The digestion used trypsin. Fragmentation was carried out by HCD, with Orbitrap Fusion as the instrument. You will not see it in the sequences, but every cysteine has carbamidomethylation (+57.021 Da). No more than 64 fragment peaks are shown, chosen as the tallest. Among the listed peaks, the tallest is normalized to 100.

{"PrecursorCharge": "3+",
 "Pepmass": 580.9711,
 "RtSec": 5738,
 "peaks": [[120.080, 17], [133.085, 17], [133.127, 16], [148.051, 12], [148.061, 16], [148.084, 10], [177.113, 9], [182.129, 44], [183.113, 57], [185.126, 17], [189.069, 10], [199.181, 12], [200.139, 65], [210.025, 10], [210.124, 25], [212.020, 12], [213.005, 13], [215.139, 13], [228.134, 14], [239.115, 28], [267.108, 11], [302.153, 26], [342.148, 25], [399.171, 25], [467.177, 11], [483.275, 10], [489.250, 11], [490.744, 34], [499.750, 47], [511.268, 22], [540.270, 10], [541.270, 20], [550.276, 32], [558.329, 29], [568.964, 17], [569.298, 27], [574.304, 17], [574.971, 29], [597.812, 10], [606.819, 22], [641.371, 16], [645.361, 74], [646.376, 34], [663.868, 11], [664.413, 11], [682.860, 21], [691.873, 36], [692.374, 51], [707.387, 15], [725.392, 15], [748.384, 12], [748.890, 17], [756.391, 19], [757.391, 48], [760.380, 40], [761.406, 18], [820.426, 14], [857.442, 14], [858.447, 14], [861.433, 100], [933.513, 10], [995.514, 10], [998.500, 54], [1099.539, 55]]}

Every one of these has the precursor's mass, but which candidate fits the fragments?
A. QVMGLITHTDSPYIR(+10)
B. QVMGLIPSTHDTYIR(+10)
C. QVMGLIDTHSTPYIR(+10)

Final answer: A, QVMGLITHTDSPYIR(+10). Totals of matched b and y ions: 13 for A, 7 for B and 10 for C.

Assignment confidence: 99%
Peak assignments: 185.126 (y1), 189.069 (MG internal), 200.139 (a2), 210.124 (b2-18), 215.139 (IT internal), 228.134 (b2), 239.115 (TH internal), 302.153 (MGL internal), 342.148 (b3-17), 399.171 (b4-17), 490.744 (y8-18^2), 499.750 (y8^2), 511.268 (b5-18), 540.270 (b10-17^2), 541.270 (y9-18^2), 550.276 (y9^2), 558.329 (y4), 574.971 (precursor-18^3), 597.812 (y10-18^2), 606.819 (y10^2), 645.361 (y5), 682.860 (y12-18^2), 691.873 (y12^2), 692.374 (y12^2 iso1), 725.392 (b7-18), 748.384 (y13-18^2), 748.890 (y13-17^2), 757.391 (y13^2), 760.380 (y6), 861.433 (y7), 998.500 (y8), 1099.539 (y9)